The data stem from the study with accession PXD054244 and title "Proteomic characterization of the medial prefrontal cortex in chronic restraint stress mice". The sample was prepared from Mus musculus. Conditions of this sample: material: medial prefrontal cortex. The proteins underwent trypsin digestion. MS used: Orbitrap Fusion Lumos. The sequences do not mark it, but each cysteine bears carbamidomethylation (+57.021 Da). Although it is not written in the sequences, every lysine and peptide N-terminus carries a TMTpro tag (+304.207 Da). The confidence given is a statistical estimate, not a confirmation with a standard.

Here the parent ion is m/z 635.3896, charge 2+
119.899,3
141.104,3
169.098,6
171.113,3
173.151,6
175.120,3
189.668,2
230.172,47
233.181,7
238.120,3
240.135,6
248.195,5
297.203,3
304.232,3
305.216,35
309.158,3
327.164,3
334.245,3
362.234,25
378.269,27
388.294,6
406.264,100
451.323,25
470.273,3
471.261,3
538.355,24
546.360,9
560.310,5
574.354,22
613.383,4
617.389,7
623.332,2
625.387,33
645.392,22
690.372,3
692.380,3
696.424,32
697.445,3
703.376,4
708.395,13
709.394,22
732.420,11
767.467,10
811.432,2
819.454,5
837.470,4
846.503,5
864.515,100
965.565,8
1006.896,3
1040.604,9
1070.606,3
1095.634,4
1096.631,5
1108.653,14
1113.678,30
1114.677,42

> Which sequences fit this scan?
TPAASSK (99%)

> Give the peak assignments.
141.104 [internal PA-28], 169.098 [internal PA], 240.135 [internal PAA], 305.216 [whole tag], 378.269 [a1], 406.264 [b1], 451.323 [y1], 538.355 [y2], 546.360 [a3], 574.354 [b3], 625.387 [y3], 645.392 [b4], 696.424 [y4], 732.420 [b5], 767.467 [y5], 819.454 [b6], 846.503 [y6-18], 864.515 [y6]

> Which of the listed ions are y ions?
y1, y2, y3, y4, y5 and y6.

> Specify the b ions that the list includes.
b1, b3, b4, b5 and b6.

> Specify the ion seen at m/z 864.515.
Peak m/z 864.515 -> y6: the last 6 residues (PAASSK), charge 1+.